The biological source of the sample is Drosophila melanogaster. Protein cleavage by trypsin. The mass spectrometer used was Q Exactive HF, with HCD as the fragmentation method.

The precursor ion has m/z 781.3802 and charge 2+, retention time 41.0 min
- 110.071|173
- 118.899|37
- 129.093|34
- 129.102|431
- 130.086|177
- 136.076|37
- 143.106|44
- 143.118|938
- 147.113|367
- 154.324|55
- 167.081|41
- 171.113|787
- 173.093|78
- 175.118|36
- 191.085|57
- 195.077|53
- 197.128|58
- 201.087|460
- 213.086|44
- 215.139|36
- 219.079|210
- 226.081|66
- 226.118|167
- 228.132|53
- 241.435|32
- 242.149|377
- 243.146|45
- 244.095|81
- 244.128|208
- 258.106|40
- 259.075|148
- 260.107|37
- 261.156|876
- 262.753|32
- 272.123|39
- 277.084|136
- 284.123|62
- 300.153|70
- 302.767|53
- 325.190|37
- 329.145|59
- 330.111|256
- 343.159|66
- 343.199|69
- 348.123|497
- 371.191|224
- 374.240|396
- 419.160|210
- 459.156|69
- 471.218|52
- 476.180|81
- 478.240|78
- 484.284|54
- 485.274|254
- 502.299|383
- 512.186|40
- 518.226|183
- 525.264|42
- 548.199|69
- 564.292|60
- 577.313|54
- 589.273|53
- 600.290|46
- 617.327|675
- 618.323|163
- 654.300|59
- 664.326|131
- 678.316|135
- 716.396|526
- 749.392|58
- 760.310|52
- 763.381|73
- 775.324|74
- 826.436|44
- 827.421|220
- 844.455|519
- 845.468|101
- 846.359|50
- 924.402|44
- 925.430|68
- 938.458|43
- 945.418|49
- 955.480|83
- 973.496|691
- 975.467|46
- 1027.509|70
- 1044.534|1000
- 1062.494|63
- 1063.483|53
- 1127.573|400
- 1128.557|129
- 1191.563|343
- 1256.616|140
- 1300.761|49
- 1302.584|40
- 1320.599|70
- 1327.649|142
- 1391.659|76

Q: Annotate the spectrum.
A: 147.113 = y_1, 261.156 = y_2, 374.240 = y_3, 502.299 = y_4, 617.327 = y_5, 716.396 = y_6, 844.455 = y_7, 973.496 = y_8, 1044.534 = y_9, 1191.563 = y_10, 1320.599 = y_11, 1391.659 = y_12, 171.113 = b_2, 242.149 = b_3, 371.191 = b_4, 518.226 = b_5, 589.273 = b_6, 846.359 = b_8, 129.102 = y_1-H2O, 130.086 = y_1-NH3, 243.146 = y_2-H2O, 244.128 = y_2-NH3, 485.274 = y_4-NH3, 600.290 = y_5-NH3, 826.436 = y_7-H2O, 827.421 = y_7-NH3, 955.480 = y_8-H2O, 478.240 = y_8-H2O²⁺, 1027.509 = y_9-NH3, 1127.573 = y_10-CH4SO, 1256.616 = y_11-CH4SO, 1302.584 = y_11-H2O, 1327.649 = y_12-CH4SO, 525.264 = b_6-CH4SO, 143.118 = a_2, 343.199 = a_4, 173.093 = internal AE-CO, 191.085 = internal M(+15.99)A-CO, 201.087 = internal AE, 219.079 = internal M(+15.99)A, 228.132 = internal QV, 244.095 = internal DQ, 258.106 = internal EQ, 259.075 = internal EM(+15.99)-H2O, 277.084 = internal EM(+15.99), 300.153 = internal VAE, 329.145 = internal AEQ, 330.111 = internal AEM(+15.99)-H2O, 343.159 = internal QVD, 348.123 = internal AEM(+15.99), 419.160 = internal AEM(+15.99)A, 471.218 = internal QVDQ, 476.180 = internal M(+15.99)AEQ

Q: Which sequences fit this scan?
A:
#1 AVAEM(+15.99)AEQVDQLNK (prob. 0.99)

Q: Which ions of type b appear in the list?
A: b2, b3, b4, b5, b6 and b8.

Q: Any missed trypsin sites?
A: No, none.

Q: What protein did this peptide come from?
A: Myosin heavy chain, muscle (Mhc, P05661), residues 1198 to 1211; the same sequence is also encoded elsewhere (other genes: 1).

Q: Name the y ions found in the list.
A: y1, y2, y3, y4, y5, y6, y7, y8, y9, y10, y11 and y12.